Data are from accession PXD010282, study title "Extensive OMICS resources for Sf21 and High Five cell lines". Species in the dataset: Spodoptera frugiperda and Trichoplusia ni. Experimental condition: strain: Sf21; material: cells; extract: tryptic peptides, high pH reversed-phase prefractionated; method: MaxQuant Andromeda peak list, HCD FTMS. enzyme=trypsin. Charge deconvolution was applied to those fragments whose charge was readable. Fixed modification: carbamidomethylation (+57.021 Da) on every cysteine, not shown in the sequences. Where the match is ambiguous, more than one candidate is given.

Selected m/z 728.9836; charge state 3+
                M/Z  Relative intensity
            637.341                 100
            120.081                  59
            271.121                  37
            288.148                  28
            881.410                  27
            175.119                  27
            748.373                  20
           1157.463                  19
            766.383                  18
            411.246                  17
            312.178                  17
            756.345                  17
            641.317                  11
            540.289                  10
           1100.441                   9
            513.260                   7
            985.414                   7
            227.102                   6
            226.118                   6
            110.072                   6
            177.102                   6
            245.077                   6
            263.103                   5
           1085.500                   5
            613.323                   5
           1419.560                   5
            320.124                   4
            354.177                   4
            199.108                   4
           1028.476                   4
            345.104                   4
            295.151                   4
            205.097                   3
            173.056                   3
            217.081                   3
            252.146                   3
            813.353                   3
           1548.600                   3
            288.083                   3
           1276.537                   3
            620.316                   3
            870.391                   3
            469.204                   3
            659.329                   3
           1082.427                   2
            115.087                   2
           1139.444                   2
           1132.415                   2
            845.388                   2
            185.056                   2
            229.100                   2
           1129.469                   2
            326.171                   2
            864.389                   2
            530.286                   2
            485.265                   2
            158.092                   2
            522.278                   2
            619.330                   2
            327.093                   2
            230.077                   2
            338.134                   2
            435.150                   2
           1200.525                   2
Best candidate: MRPQQN(deam)GGDDGFDEPEVHR
Assignment confidence: 99%
Also possible: none
Mods: deamidation on N6; Elemental formula: C89H133N29O34S; Calculated mass: 2183.9290 Da; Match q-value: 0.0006; Measured neutral mass: 2183.929 Da; Order not fixed by the main ion series: M1-R2, P3-Q4
Marked peaks: imm(H) at 110.072; imm(F) at 120.081; y1-17 at 158.092; int. N(deam)G at 173.056; y1 at 175.119; int. GF-28 at 177.102; int. EP-28 at 199.108; int. GF at 205.097; int. DE-28 at 217.081; int. PQ at 226.118; int. EP at 227.102; int. N(deam)GG at 230.077; int. DE at 245.077; int. FD at 263.103; b2-17 at 271.121; int. GDD at 288.083; b2 at 288.148; y2-17 at 295.151; y2 at 312.178; int. DGF at 320.124; int. PEV at 326.171; int. N(deam)GGD at 345.104; int. PQQ at 354.177; y3 at 411.246; int. DDGF at 435.150; int. PQQN(deam) at 469.204; a4 at 485.265; b4 at 513.260; y4-18 at 522.278; y4 at 540.289; a5 at 613.323; y5-18 at 619.330; y5-17 at 620.316; y5 at 637.341; b5 at 641.317; y6-18 at 748.373; b6 at 756.345; y6 at 766.383; y7-17 at 864.389; b8 at 870.391; y7 at 881.410; b9 at 985.414; y8 at 1028.476; b10-18 at 1082.427; y9 at 1085.500; b10 at 1100.441; a11 at 1129.469; b11-18 at 1139.444; b11 at 1157.463; y10 at 1200.525; b13 at 1419.560; b14 at 1548.600